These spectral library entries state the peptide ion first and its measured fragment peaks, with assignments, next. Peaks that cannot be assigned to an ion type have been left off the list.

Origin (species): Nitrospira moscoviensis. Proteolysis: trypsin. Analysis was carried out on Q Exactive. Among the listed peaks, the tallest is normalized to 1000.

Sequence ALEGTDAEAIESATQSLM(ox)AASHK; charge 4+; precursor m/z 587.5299
185.127, 1000 [b2]
187.070, 260 [internal-EG]
201.086, 321 [internal-AE]
215.138, 303 [internal-LE-28]
230.112, 346 [internal-TQ]
243.132, 367 [internal-LE]
270.107, 440 [internal-EGT-18]
284.169, 351 [y2]
288.117, 305 [internal-EGT]
371.202, 508 [y3]
442.244, 339 [y4]
486.236, 287 [y9-17^2+]
513.273, 655 [y5]
596.314, 274 [y6-64]
624.304, 436 [y12^2+]
640.294, 227 [b7-18]
660.308, 503 [y6]
680.318, 227 [y13-17^2+]
688.820, 344 [y13^2+]
773.391, 356 [y7]
796.429, 591 [y8-64]
858.376, 316 [b9]
860.425, 956 [y8]
971.464, 227 [b10]
988.482, 261 [y9]
1089.520, 315 [y10]
How sure: very strong, 99%